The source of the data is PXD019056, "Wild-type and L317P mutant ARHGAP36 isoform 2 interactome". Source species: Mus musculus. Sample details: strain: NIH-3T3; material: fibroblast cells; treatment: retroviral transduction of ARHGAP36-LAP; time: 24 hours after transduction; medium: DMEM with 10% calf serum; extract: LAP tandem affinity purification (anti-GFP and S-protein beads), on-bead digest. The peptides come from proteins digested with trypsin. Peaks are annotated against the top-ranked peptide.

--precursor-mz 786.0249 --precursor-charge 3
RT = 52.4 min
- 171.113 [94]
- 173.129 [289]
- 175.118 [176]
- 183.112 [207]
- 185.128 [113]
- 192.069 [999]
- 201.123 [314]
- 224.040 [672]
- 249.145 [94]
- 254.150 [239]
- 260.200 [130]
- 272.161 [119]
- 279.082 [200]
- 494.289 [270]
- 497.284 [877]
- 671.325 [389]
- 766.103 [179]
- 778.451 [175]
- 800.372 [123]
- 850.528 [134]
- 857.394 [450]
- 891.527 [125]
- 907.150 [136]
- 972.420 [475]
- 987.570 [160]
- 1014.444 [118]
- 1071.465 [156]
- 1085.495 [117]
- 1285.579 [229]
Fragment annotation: y(1) (175.118); y(4) (497.284); y(4)++ (249.145); y(5) (671.325); y(6) (800.372); y(7) (857.394); y(8) (972.420); b(2) (201.123); b(3) (272.161); b(9) (1085.495); b(11) (1285.579); b(2)-H2O (183.112); b(3)-H2O (254.150); a(2) (173.129); int AV (171.113)
Candidate: VTAVDWHFEEAVDGEC(+71.04)PPQR (confident, 99%)
Modifications: propionamide on C16
Precursor mass error: -2.6 ppm
Share of listed intensity explained: 54%
Bond coverage: 10 of 19
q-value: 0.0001
Species: Mus musculus
Observed mass: 2355.053 Da
Stretches of unproven order: V1-T2, V4-E9, E10-A11, P17-Q19